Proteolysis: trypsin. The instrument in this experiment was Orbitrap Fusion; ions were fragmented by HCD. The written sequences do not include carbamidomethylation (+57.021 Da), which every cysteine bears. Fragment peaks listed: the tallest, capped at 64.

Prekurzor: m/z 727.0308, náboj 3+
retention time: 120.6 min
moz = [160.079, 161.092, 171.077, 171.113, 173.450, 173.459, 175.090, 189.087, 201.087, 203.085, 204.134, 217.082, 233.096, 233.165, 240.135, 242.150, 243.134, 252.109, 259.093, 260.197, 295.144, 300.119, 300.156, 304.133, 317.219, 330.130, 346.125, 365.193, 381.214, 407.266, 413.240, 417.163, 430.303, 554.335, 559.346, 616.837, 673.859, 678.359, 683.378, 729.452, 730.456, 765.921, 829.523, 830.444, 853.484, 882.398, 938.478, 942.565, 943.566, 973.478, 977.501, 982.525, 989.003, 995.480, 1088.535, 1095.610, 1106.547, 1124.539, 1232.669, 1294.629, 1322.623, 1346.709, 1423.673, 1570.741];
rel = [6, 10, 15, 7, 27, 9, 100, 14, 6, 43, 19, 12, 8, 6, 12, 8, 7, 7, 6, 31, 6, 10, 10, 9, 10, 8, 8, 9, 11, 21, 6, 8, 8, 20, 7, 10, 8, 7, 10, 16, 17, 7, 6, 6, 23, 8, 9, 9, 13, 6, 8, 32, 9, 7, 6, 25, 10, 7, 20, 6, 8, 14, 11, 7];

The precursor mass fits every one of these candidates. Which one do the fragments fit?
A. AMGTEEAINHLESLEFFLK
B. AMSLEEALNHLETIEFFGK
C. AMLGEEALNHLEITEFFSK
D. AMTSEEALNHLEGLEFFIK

D fits best. In terms of matched b and y ions, the counts are 7 for A, 3 for B, 4 for C and 18 for D.

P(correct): 99%
Fragment matches: 260.197 [y2], 407.266 [y3], 204.134 [y3^2], 554.335 [y4], 683.378 [y5], 853.484 [y7], 982.525 [y8], 1095.610 [y9], 1232.669 [y10], 616.837 [y10^2], 1346.709 [y11], 673.859 [y11^2], 765.921 [y13^2], 830.444 [y14^2], 938.478 [y16^2], 989.003 [y17^2], 203.085 [b2], 304.133 [b3], 175.090 [a2], 161.092 [TS-28 internal], 171.077 [TS-18 internal], 171.113 [GL internal], 189.087 [TS internal], 201.087 [EA internal], 217.082 [SE internal], 233.096 [MT internal], 243.134 [LE internal], 252.109 [NH internal], 259.093 [EE internal], 295.144 [FF internal], 300.156 [LEG internal], 330.130 [EEA internal], 346.125 [SEE internal], 365.193 [LNH internal], 413.240 [LEGL internal], 417.163 [SEEA internal]